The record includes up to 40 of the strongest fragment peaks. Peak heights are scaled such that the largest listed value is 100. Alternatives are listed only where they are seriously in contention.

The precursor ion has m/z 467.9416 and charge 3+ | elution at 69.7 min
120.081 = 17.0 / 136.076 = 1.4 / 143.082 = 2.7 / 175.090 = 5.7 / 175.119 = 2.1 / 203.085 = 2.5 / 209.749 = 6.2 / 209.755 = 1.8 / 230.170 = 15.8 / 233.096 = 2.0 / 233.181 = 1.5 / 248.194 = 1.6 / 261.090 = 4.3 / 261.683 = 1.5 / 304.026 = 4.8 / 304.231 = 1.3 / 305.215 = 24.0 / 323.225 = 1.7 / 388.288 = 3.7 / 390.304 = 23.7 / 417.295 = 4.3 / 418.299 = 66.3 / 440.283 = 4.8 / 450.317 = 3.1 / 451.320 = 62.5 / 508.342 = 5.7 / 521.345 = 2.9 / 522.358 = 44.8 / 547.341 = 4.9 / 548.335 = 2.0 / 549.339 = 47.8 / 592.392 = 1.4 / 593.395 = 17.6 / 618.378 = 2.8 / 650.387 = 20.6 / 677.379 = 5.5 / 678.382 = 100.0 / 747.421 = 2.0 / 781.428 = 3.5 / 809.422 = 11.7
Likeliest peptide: [+304.2071]-IMEMAAK[+304.2071] [very high, 99%]
Elemental formula: C49[13C]14H110N10[15N]4O16S2; Precursor mass error: +0.9 ppm; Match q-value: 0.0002; From protein: 4-trimethylaminobutyraldehyde dehydrogenase (Aldh9a1, Q9JLJ3); Position in protein: 240-246; Measured neutral mass: 1400.803 Da
Assignments: {"143.08": "internal-AA", "175.09": "internal-MA-CO", "203.09": "internal-MA", "233.10": "internal-ME-CO", "261.09": "internal-ME", "261.68": "y2^2", "305.22": "whole tag", "390.30": "a1", "418.30": "b1", "451.32": "y1", "521.35": "a2", "522.36": "y2", "549.34": "b2", "593.40": "y3", "650.39": "a3", "678.38": "b3", "781.43": "a4", "809.42": "b4"}

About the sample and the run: Origin (species): Rattus norvegicus. Conditions of this sample: strain: Wistar (RjHan:WI), male; material: liver; fraction: 1. The proteins were cleaved with trypsin. Setup: Q Exactive HF, HCD.